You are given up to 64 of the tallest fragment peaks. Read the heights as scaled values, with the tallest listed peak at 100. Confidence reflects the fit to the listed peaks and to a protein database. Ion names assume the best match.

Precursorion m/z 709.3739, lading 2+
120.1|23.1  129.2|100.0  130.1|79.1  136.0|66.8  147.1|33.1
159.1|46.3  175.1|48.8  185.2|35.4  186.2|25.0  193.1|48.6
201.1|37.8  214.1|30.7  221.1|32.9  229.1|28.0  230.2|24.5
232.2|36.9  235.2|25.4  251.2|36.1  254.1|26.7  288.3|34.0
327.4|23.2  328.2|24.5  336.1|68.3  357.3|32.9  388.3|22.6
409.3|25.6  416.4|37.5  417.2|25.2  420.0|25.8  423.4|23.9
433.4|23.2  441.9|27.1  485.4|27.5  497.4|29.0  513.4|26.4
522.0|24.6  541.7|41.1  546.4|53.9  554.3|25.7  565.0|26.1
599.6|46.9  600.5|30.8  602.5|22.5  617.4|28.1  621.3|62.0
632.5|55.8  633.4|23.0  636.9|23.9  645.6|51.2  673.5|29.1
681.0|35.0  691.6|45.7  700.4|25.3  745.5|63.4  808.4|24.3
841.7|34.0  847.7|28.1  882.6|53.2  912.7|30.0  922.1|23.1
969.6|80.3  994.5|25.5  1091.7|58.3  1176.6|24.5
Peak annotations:
- 129.2: y1-H2O
- 969.6: y8
- 336.1: b3
- 745.5: y6
- 632.5: y5
- 882.6: y7
- 193.1: a2
- 599.6: y10^2+
- 416.4: y3
- 681.0: y11^2+
- 147.1: y1
- 221.1: b2
- 673.5: b6
- 485.4: y8^2+
- 441.9: y7^2+
- 700.4: prec-H2O^2+
- 633.4: y5 isotope
Interpretation: GYDISHLSEIRK
Posterior probability: 99%
Elemental formula: C62H100N18O20; Error: -2.0 ppm; Backbone bonds with an ion: 9 of 11; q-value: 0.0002; Measured neutral mass: 1416.733 Da; Residues whose order the peaks leave open: S8-E9, I10-R11

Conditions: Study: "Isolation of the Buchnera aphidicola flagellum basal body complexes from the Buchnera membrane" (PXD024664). Taxon: Buchnera aphidicola str. APS (Acyrthosiphon pisum). Experimental condition: strain: APS (symbiont of Acyrthosiphon pisum); material: Buchnera cells isolated from pea aphids; host: Acyrthosiphon pisum line LSR1, 4th instar. The protein sample was treated with trypsin for digestion. Spectra were acquired on Orbitrap Fusion. The fragment scans are low resolution (about ±0.5 m/z).